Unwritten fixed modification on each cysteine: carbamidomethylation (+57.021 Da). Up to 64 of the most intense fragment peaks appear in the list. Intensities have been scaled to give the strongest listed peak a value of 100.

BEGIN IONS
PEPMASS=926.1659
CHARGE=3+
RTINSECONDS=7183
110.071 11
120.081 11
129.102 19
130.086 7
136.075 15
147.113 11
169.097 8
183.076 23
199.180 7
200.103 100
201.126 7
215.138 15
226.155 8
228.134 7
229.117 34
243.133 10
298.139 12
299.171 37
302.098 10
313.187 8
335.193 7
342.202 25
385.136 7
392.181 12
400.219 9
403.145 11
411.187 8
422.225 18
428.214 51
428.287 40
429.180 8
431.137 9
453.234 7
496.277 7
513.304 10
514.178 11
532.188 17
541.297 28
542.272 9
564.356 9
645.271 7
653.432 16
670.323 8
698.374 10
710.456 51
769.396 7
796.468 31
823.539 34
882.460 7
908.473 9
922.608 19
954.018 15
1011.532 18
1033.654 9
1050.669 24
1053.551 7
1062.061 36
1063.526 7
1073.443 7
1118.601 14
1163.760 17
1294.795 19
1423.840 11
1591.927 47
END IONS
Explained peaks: {"129.102": "y1-H2O", "130.086": "y1-NH3", "147.113": "y1", "169.097": "internal PA", "183.076": "b2-NH3", "200.103": "b2", "215.138": "internal IT", "226.155": "internal PK", "228.134": "internal QV", "229.117": "internal VE", "243.133": "internal EI", "298.139": "internal EPA", "299.171": "b3", "302.098": "internal DGE", "342.202": "internal VEI", "400.219": "a4", "403.145": "internal TDGE", "411.187": "b4-NH3", "428.214": "b4", "428.287": "y4", "429.180": "internal PAEM", "513.304": "a5", "541.297": "b5", "653.432": "y6", "670.323": "internal PAEMIQ", "710.456": "y7", "796.468": "y15^2", "823.539": "y8", "922.608": "y9", "954.018": "y18^2", "1011.532": "y19^2", "1050.669": "y10", "1053.551": "y20-NH3^2", "1062.061": "y20^2", "1118.601": "y21^2", "1163.760": "y11", "1294.795": "y12", "1423.840": "y13", "1591.927": "y15"}
Matches:
1. AQVEIITDGEEPAEMIQVLGPKPALK	0.99
Modified residues: none
Bonds covered: 18 of 25
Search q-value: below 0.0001
Observed mass: 2775.476 Da

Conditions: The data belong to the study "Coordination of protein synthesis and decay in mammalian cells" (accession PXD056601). Source organism: Mus musculus. Digested with trypsin. Fragmentation was carried out by HCD, with Orbitrap Exploris 480 as the instrument.